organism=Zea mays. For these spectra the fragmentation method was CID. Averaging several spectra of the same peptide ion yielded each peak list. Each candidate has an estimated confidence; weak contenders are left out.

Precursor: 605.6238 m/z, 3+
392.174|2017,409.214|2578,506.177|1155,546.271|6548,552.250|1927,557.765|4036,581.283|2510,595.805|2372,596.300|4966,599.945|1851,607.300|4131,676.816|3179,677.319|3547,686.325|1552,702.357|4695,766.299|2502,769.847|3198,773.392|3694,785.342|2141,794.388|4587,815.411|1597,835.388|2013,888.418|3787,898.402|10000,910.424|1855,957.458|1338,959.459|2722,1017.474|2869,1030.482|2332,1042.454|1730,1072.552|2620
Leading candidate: YIDAHNAAADAGVHSFR
Est. probability: 0.99
PTMs: none; Chemical formula: C79H115N25O25; Matched intensity: 46%; Cleavages seen: 10 of 16; Residues whose order the peaks leave open: Y1-I2, H5-A7, G12-V13, S15-R17
Fragment assignments: 392.174 [b3]; 409.214 [y3]; 546.271 [y4]; 599.945 [precursor-NH3^3+]; 676.816 [y13^2+]; 677.319 [y13^2+ isotope]; 702.357 [y6]; 769.847 [y15^2+]; 773.392 [y7]; 785.342 [b7]; 888.418 [y8]; 959.459 [y9]; 1030.482 [y10]; 1042.454 [b10]